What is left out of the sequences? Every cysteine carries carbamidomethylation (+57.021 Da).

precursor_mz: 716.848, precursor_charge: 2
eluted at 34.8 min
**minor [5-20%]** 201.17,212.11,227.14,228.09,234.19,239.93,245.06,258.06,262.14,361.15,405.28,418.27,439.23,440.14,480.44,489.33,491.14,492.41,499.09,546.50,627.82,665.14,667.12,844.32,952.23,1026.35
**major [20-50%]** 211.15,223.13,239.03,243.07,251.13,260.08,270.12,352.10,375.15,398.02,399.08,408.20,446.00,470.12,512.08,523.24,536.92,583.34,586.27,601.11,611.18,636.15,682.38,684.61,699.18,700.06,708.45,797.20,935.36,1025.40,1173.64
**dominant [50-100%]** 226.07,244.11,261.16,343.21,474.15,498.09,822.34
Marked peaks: y2 (261.16), y3 (408.20), y4 (523.24), y5 (636.15), y7 (822.34), y8 (935.36), y9++ (536.92), y10 (1173.64), b2 (260.08), b3 (361.15), b4 (498.09), b5 (611.18), b6 (682.38), b7 (797.20), b9 (1025.40), y2-H2O (243.07), b3-H2O (343.21), a4 (470.12), b4 13C (499.09), b9 13C (1026.35)
Likeliest peptide: VCTHIADLDFNK (secure, 99%)
Elemental formula: C62H97N17O20S
Calculated monoisotopic mass: 1431.6816 Da
Explained intensity: 40%
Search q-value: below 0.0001
Source protein: Uncharacterized ABC transporter ATP-binding protein YkpA (ykpA, O31716)
Residues the ladder does not order: V1-C2, N11-K12

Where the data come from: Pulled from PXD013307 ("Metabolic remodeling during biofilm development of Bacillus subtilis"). Sample source (organism): Bacillus subtilis subsp. subtilis NCIB 3610 = ATCC 6051 = DSM 10. Sample conditions: strain: NCIB 3610; material: pellicle biofilm cells; time: 32 h. Digest: trypsin. Tandem mass spectra were obtained by HCD. Fragment masses are of low resolution, good to about 0.5 m/z.